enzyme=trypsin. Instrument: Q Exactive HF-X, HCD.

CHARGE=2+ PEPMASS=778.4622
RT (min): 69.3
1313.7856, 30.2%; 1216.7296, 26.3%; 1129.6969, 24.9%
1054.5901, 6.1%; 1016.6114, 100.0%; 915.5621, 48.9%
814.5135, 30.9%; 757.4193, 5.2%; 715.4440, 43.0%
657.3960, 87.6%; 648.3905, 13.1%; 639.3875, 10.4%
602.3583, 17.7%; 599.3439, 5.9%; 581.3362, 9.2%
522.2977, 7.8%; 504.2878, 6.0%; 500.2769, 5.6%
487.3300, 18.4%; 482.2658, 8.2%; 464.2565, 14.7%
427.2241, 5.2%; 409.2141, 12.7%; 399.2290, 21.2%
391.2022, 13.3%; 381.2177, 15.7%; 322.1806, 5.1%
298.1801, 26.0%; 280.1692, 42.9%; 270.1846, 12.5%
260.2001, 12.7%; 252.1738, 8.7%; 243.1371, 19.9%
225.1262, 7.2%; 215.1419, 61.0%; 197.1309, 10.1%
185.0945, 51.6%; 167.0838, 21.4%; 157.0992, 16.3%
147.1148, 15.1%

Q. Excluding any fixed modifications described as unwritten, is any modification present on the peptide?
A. No, none to report.

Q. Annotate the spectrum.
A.
y(1)	147.1148
internal PS-CO	157.0992
internal PS-H2O	167.0838
internal PS	185.0945
a(2)	215.1419
b(2)-H2O	225.1262
b(2)	243.1371
y(2)	260.2001
internal LPS-H2O	280.1692
internal LPS	298.1801
b(3)-H2O	322.1806
a(4)	399.2290
b(4)-H2O	409.2141
b(4)	427.2241
y(4)	487.3300
internal PSITT	500.2769
b(5)-H2O	522.2977
internal PSITTV	599.3439
y(5)	602.3583
y(12)-H2O++	648.3905
y(12)++	657.3960
y(6)	715.4440
y(7)	814.5135
y(8)	915.5621
y(9)	1016.6114
y(10)	1129.6969
y(11)	1216.7296
y(12)	1313.7856

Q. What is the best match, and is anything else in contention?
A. ELPSITTVIDNIIK
Probability correct: 0.99
Also possible: none

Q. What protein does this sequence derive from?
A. N-acetylmuramic acid 6-phosphate etherase (murQ, A0A2R8A2Z4, Carnobacterium divergens), residues 44 to 57.